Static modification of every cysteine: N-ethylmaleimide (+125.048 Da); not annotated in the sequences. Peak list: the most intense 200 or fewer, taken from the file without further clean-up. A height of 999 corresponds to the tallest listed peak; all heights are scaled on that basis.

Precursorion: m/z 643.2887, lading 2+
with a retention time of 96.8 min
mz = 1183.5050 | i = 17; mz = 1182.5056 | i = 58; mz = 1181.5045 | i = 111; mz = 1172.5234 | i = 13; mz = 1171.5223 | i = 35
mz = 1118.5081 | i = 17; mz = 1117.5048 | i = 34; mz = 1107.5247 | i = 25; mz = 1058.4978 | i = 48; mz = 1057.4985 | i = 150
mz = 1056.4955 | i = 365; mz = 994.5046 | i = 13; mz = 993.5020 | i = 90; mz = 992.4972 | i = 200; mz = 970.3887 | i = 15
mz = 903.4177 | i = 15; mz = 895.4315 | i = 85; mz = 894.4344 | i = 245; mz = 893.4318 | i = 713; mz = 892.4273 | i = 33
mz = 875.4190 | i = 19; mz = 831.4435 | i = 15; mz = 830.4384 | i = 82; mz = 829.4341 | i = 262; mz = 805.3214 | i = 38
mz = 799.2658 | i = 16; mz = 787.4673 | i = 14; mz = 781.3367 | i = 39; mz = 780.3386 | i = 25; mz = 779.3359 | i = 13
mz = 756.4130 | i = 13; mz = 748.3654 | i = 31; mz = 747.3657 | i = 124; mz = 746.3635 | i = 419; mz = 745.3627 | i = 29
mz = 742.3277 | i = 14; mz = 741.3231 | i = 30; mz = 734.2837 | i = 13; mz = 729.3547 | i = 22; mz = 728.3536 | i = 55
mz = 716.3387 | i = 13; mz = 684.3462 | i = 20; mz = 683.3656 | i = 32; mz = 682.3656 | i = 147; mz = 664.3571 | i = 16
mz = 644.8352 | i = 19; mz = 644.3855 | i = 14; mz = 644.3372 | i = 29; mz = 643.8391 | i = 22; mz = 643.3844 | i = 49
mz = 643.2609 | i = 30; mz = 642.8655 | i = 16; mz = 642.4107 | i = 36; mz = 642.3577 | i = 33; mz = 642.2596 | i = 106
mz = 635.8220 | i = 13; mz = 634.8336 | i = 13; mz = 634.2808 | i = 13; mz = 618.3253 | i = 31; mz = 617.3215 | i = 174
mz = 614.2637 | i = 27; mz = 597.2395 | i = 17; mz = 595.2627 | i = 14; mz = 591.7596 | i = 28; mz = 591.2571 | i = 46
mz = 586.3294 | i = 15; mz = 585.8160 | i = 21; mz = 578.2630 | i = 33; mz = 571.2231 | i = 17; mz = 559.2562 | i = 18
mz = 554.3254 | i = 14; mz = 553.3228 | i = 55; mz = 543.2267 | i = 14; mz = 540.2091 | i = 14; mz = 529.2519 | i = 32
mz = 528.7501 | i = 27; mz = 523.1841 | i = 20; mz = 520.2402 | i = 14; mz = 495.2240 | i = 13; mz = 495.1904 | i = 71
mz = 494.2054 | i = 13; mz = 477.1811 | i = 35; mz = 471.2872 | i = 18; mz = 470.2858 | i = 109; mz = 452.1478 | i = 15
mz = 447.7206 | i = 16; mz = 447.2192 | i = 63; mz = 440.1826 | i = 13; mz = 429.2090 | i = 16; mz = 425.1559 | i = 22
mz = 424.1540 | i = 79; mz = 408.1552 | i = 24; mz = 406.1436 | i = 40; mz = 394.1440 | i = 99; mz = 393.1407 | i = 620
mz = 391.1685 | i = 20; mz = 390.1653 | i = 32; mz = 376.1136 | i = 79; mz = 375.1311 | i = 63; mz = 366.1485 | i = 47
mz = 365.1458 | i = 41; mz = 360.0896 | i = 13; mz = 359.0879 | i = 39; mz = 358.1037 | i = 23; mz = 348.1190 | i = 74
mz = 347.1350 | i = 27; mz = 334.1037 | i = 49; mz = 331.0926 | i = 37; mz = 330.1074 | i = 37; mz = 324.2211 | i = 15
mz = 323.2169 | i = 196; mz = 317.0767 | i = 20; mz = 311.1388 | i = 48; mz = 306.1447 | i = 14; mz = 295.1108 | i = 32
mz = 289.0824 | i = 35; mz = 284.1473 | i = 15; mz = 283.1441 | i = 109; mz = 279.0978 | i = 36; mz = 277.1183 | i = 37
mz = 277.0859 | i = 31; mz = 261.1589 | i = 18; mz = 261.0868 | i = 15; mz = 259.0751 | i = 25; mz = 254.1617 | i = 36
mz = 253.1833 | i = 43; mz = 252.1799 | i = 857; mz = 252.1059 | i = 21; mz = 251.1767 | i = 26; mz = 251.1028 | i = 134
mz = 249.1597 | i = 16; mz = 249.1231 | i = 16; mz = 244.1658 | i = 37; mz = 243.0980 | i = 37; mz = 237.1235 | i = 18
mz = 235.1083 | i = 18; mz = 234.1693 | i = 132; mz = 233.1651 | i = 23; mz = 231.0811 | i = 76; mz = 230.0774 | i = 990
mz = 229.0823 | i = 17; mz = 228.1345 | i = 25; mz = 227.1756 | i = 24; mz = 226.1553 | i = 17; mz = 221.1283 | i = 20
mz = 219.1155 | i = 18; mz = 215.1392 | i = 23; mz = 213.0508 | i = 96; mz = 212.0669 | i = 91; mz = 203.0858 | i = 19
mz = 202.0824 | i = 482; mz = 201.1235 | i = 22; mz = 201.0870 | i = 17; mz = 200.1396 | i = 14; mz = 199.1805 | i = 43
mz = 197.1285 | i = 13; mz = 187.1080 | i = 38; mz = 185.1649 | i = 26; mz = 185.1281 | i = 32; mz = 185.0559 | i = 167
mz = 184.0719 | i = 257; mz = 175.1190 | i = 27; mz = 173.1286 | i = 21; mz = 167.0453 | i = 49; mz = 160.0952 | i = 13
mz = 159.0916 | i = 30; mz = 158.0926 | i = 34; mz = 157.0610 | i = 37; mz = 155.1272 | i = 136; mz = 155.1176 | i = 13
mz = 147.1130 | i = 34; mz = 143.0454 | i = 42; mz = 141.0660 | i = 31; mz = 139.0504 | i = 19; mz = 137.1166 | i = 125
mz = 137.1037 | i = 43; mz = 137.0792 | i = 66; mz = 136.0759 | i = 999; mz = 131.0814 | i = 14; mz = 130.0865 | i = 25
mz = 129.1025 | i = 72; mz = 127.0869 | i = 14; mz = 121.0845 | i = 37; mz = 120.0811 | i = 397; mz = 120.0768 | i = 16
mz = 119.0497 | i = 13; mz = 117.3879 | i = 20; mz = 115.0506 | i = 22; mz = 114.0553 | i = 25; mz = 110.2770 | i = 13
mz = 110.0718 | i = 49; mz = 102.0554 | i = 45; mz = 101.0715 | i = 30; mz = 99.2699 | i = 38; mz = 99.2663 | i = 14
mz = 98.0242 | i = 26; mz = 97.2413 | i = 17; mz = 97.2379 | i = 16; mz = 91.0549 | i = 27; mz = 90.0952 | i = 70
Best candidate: NDYFEM(ox)FAPK(+8), 0.99
Mods: oxidation on M6 and a heavy SILAC label on K10
Molecular formula: C53[13C]6H80N10[15N]2O18S
Calculated monoisotopic mass: 1284.5576 Da
Precursor mass error: +4.1 ppm
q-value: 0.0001
Interpreted peaks: 102.06 is Imm-E, 120.08 is Imm-F, 121.08 is Imm-F iso1, 136.08 is Imm-Y, 137.08 is Imm-Y iso1, 137.12 is y1-H2O, 155.13 is y1, 202.08 is a2, 203.09 is a2 iso1, 212.07 is b2-H2O, 213.05 is b2-NH3, 230.08 is b2, 231.08 is b2 iso1, 234.17 is y2-H2O, 249.12 is internal FE-CO, 251.10 is internal DY-CO, 252.11 is internal DY-CO iso1, 252.18 is y2, 253.18 is y2 iso1, 259.08 is internal EM(ox)-H2O, 277.09 is internal EM(ox), 277.12 is internal FE, 279.10 is internal DY, 283.14 is internal YF-CO, 284.15 is internal YF-CO iso1, 295.11 is internal M(ox)F, 311.14 is internal YF, 323.22 is y3, 324.22 is y3 iso1, 365.15 is a3, 366.15 is internal M(ox)FA, 375.13 is b3-H2O, 376.11 is b3-NH3, 393.14 is b3, 394.14 is b3 iso1, 406.14 is internal FEM(ox)-H2O, 424.15 is internal FEM(ox), 425.16 is internal FEM(ox) iso1, 440.18 is internal YFE, 447.22 is y7²⁺, 447.72 is y7²⁺ iso1, 470.29 is y4, 471.29 is y4 iso1, 495.19 is internal EM(ox)FA, 520.24 is y8-NH3²⁺, 523.18 is b4-NH3, 528.75 is y8²⁺, 529.25 is y8²⁺ iso1, 540.21 is b4, 553.32 is y5-CH4SO, 554.33 is y5-CH4SO iso1, 571.22 is internal FEM(ox)F, 617.32 is y5, 618.33 is y5 iso1, 634.28 is prec-H2O²⁺, 682.37 is y6-CH4SO, 683.37 is y6-CH4SO iso1, 728.35 is y6-H2O, 729.35 is y6-H2O iso1, 746.36 is y6, 747.37 is y6 iso1, 748.37 is y6 iso2, 799.27 is b6-NH3, 829.43 is y7-CH4SO, 830.44 is y7-CH4SO iso1, 831.44 is y7-CH4SO iso2, 875.42 is y7-H2O, 893.43 is y7, 894.43 is y7 iso1, 895.43 is y7 iso2, 970.39 is b8-CH4SO, 992.50 is y8-CH4SO, 993.50 is y8-CH4SO iso1, 994.50 is y8-CH4SO iso2, 1056.50 is y8, 1057.50 is y8 iso1, 1058.50 is y8 iso2, 1107.52 is y9-CH4SO, 1171.52 is y9, 1172.52 is y9 iso1

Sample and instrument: The sample under study is from Drosophila melanogaster. Sample conditions: strain: S2R+; material: cells; silac mix: Hakai knockdown (heavy) vs lacZ control knockdown (light), forward. The proteins underwent trypsin digestion. Instrument = Q Exactive Plus; fragmentation = HCD.